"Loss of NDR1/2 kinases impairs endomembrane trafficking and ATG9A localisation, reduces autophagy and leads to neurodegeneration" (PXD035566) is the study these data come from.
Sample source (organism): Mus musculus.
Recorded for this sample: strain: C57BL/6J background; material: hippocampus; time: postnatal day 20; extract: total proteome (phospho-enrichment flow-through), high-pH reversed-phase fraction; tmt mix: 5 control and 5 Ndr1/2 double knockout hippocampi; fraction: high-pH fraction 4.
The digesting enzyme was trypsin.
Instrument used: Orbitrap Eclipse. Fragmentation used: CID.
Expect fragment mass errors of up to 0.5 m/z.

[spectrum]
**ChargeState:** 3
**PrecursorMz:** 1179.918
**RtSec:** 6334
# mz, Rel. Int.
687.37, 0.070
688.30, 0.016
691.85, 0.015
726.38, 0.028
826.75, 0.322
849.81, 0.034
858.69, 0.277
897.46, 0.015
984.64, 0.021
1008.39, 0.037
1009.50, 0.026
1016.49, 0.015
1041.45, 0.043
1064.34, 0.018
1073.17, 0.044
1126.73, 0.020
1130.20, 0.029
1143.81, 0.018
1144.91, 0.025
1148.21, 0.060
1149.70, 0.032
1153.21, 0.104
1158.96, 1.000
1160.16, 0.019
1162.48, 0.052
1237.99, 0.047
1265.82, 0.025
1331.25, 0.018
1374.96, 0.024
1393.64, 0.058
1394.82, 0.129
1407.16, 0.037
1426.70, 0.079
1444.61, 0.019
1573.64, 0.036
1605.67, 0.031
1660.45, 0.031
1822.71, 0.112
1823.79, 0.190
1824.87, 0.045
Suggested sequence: [TMT6plex]-VNEDTM[Oxidation]ELIRGPDGVC[Carbamidomethyl]IPC[Carbamidomethyl]QPGQPGQLVGR
Certainty: 0.90
Chemical formula: C145[13C]4H246N43[15N]O49S3 | Theoretical neutral mass: 3536.7377 Da | Intensity explained: 27% | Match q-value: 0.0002 | From protein: Long-chain fatty acid transport protein 4 (Slc27a4, Q91VE0) | Protein positions: 421-450 | Taxon: Mus musculus | Order taken from the database: N2-D4, T5-E7, L8-D13, G14-I17, P18-Q20, P21-Q23, P24-R30
Assignments:
ion	m/z
b13++	858.69
y17+	1822.71
y26++	1426.70
b4+	687.37
y13+	1393.64
y23++	1237.99
b17++	1073.17
y10+	1008.39
y29++	1605.67
y7+	726.38
y10+ isotope	1009.50
b20++	1265.82
b7+	1064.34
b4+ isotope	688.30